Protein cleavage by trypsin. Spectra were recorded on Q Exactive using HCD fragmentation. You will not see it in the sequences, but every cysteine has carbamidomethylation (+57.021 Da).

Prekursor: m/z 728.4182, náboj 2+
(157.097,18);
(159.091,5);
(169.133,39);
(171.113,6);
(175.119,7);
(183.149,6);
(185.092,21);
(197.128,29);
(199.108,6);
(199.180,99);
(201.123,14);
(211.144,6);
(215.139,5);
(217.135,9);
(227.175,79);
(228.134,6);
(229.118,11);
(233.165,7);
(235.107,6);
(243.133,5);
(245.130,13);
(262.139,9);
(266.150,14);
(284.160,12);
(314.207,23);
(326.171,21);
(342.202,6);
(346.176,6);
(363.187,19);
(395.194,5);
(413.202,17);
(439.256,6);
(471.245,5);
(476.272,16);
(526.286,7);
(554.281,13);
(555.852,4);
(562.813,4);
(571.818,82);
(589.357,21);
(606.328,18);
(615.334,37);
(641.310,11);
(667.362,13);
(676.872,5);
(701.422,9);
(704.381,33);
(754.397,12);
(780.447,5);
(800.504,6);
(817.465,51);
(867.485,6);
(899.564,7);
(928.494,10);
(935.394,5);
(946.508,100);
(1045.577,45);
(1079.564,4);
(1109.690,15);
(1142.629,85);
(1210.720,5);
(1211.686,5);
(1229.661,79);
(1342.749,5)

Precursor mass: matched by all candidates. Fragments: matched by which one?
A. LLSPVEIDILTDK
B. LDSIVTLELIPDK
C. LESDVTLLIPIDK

LLSPVEIDILTDK, candidate A. b and y ions matched in the spectrum: 16 for A, 3 for B and 3 for C.

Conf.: 99%
Peak identities: internal SP-CO 157.097, internal PV-CO 169.133, internal SP 185.092, internal PV 197.128, a(2) 199.180, internal LS 201.123, internal LT 215.139, b(2) 227.175, internal VE 229.118, internal EI 243.133, y(2) 262.139, internal SPV-H2O 266.150, internal SPV 284.160, b(3) 314.207, internal PVE 326.171, internal VEI 342.202, y(3) 363.187, internal SPVE 413.202, internal PVEI 439.256, internal EIDI 471.245, y(4) 476.272, internal PVEID 554.281, y(10)-H2O^2 562.813, y(10)^2 571.818, y(5) 589.357, y(11)-H2O^2 606.328, y(11)^2 615.334, internal PVEIDI 667.362, y(6) 704.381, y(7) 817.465, b(8) 867.485, y(8)-H2O 928.494, y(8) 946.508, y(9) 1045.577, y(10) 1142.629, y(11) 1229.661, y(12) 1342.749